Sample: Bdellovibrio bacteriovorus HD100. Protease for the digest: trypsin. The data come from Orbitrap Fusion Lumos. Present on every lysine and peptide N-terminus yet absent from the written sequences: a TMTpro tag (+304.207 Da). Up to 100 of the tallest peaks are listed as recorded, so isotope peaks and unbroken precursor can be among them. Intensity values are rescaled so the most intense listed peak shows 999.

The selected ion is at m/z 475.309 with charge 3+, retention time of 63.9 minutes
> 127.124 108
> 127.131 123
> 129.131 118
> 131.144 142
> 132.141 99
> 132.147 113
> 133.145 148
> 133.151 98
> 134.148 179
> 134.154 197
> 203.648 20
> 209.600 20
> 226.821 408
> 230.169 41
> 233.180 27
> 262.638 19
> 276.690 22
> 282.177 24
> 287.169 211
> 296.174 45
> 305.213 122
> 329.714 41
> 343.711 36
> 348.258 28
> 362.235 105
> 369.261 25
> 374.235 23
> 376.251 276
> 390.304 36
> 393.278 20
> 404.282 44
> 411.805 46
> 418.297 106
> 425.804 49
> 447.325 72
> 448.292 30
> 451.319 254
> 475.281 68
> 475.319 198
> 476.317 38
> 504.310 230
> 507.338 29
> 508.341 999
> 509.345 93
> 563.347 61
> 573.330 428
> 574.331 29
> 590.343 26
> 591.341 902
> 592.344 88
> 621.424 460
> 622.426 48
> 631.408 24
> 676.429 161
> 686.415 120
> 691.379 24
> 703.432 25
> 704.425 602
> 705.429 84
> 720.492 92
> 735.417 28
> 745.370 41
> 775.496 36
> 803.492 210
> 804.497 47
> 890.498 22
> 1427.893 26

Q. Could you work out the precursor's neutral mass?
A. 1422.905 Da, calculated as (m/z − 1.00728) × 3.

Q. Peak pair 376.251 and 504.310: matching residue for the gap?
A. It works out to 128.059, which fits glutamine (Q) (residue mass 128.059).

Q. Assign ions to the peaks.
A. 451.319 y1 +K | 508.341 y2 +G | 621.424 y3 +L | 720.492 y4 +V | 376.251 b1 +A | 504.310 b2 +Q | 591.341 b3 +S | 704.425 b4 +L | 803.492 b5 +V | 573.330 b3-H2O | 686.415 b4-H2O | 348.258 a1 | 563.347 a3 | 676.429 a4 | 775.496 a5 | 305.213 cleaved tag | 127.124 reporter ion | 127.131 reporter ion | 129.131 reporter ion | 131.144 reporter ion | 132.141 reporter ion | 132.147 reporter ion | 133.145 reporter ion | 133.151 reporter ion | 134.148 reporter ion | 134.154 reporter ion | 509.345 y2 M+1 | 574.331 b3-H2O M+1 | 592.344 b3 M+1 | 622.426 y3 M+1 | 705.429 b4 M+1 | 804.497 b5 M+1

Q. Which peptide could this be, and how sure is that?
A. AQSLVLGK, probability 99%

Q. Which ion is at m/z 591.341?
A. The peak at m/z 591.341 comes from b3, that is, the first 3 residues (AQS), charge 1+.

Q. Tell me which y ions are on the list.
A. y1, y2, y3 and y4.

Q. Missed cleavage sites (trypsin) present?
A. No site was missed.

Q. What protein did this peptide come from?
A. Methylmalonate-semialdehyde dehydrogenase (mmsA, Q6MMT9), residues 310 to 317.